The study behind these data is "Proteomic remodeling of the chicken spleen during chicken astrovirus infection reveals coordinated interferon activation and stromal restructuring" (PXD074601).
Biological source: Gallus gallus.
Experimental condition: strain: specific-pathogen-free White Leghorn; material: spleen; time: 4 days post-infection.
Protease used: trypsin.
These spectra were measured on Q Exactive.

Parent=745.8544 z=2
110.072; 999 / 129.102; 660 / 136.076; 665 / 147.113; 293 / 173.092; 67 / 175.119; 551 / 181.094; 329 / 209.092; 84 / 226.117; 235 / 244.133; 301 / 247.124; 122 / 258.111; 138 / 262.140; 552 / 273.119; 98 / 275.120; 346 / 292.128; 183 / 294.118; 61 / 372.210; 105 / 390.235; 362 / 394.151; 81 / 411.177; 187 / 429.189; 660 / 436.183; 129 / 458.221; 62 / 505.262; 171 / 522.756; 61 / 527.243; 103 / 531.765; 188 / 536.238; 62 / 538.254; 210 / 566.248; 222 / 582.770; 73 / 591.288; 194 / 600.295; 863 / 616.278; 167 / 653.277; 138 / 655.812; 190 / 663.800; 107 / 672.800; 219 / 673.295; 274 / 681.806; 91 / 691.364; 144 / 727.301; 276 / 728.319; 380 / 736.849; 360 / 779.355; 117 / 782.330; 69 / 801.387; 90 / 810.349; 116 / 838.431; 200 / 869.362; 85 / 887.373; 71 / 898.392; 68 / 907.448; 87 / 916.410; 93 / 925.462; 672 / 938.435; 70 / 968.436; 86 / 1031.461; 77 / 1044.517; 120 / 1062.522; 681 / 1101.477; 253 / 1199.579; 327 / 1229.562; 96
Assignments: 147.113 (y1 +K), 262.140 (y2 +D), 390.235 (y3 +K), 505.262 (y4 +D), 691.364 (y6 +SV), 838.431 (y7 +F), 925.462 (y8 +S), 1062.522 (y9 +H), 531.765 (y9++), 1199.579 (y10 +H), 600.295 (y10++), 292.128 (b2 +YQ), 429.189 (b3 +H), 566.248 (b4 +H), 653.277 (b5 +S), 887.373 (b7 +FS), 1101.477 (b9 +VD), 1229.562 (b10 +K), 672.800 (b11++ +D), 129.102 (y1-H2O), 244.133 (y2-H2O), 907.448 (y8-H2O), 1044.517 (y9-H2O), 522.756 (y9-H2O++), 591.288 (y10-H2O++), 655.812 (y11-NH3++), 411.177 (b3-H2O), 782.330 (b6-H2O), 869.362 (b7-H2O), 968.436 (b8-H2O), 663.800 (b11-H2O++), 538.254 (a4), 736.849 (precursor-H2O++), 110.072 (imm(H)), 136.076 (imm(Y))
Best match: YQHHSFSVDKDK
Estimated confidence: 0.99
Modifications: none | Molecular formula: C66H95N19O21 | Monoisotopic mass: 1489.6950 Da | Mass error: -0.5 ppm | Backbone bonds with an ion: 10 of 11 | Protein's organism: Gallus gallus | Measured neutral mass: 1489.694 Da